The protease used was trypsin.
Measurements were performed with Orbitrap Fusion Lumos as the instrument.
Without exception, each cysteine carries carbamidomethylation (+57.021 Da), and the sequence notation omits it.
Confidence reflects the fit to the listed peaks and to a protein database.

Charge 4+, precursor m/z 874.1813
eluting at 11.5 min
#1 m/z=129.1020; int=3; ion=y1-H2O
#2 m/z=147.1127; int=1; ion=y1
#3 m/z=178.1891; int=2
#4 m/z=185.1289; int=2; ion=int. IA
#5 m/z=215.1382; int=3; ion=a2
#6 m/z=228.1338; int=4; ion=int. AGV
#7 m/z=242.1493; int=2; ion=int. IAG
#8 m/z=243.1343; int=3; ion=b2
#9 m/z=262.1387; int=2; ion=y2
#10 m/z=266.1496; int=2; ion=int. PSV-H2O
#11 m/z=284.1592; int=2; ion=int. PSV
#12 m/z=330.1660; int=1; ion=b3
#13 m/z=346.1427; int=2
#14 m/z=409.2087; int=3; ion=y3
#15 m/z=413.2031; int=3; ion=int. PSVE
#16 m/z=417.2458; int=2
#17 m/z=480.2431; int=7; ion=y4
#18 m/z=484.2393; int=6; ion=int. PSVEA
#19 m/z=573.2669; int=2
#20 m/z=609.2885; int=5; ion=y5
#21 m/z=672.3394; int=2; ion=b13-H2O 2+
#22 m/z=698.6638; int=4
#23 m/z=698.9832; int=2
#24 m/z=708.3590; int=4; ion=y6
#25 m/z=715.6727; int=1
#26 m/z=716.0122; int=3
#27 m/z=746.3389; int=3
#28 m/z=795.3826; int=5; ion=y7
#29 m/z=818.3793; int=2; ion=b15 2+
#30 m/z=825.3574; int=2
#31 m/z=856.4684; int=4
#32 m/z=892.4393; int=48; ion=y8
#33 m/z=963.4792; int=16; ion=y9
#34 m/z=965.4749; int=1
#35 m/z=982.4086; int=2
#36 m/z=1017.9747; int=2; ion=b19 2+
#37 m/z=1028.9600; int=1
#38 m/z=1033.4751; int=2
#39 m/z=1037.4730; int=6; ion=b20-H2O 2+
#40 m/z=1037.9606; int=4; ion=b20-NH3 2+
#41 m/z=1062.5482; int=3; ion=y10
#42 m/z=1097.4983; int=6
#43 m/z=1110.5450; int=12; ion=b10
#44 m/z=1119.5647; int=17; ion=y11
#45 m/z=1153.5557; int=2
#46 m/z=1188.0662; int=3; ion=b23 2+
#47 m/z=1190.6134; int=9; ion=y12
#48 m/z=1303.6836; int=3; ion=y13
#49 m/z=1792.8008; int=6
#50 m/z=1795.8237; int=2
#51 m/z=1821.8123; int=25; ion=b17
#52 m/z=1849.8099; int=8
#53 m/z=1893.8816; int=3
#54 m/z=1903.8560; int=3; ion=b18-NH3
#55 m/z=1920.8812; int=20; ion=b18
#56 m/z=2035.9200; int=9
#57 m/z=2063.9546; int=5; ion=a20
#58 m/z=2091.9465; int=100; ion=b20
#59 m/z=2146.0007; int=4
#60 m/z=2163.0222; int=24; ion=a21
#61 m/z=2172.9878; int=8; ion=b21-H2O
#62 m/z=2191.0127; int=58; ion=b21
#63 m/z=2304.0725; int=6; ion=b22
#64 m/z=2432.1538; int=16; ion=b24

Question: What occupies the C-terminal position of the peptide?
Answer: Lysine, symbol K.

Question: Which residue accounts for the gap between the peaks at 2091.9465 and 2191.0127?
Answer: A gap of 99.0662 fits valine (V), residue mass 99.0684.

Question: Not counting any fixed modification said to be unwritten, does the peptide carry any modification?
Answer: None to report.

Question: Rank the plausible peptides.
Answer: {"LESLSAESHRPPGNCGEVNGVIAGVAPSVEAFDK": "99%"}

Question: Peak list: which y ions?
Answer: y1, y2, y3, y4, y5, y6, y7, y8, y9, y10, y11, y12 and y13.

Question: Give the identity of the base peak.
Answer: The peak at m/z 2091.9465 belongs to b20, i.e. the first 20 residues (LESLSAESHRPPGNCGEVNG), charge 1+.